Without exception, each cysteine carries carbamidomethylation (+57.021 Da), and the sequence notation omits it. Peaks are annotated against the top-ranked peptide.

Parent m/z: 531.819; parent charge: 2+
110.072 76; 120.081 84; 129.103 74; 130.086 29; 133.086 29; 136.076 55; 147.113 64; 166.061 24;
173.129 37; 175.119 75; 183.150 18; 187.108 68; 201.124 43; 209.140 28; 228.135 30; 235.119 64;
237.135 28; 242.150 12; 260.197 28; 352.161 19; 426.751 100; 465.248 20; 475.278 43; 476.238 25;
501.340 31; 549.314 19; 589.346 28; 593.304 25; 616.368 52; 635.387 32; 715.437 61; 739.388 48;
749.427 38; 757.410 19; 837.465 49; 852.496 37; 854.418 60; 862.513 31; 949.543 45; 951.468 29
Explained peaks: y1 = 175.119, y5 = 635.387, y6 = 749.427, y7 = 862.513, y8 = 949.543, y8^2 = 475.278, b2 = 201.124, a2 = 173.129, immonium Y = 136.076
Candidate: LSLNYLIAR 99%
Molecular formula: C49H83N13O13
Explained intensity: 24%
Protein match: GRAM domain-containing protein 4 (GRAMD4, Q6IC98)
Residues: 262-270
Measured neutral mass: 1061.623 Da
Residues the ladder does not order: Y5-A8

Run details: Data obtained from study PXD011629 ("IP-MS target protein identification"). Experimental condition: material: SDS-PAGE gel band of immunoprecipitate; treatment: immunoprecipitation with monoclonal antibody; extract: antibody pull-down, in-gel digest. Cleaved with trypsin. Fragmentation technique: HCD.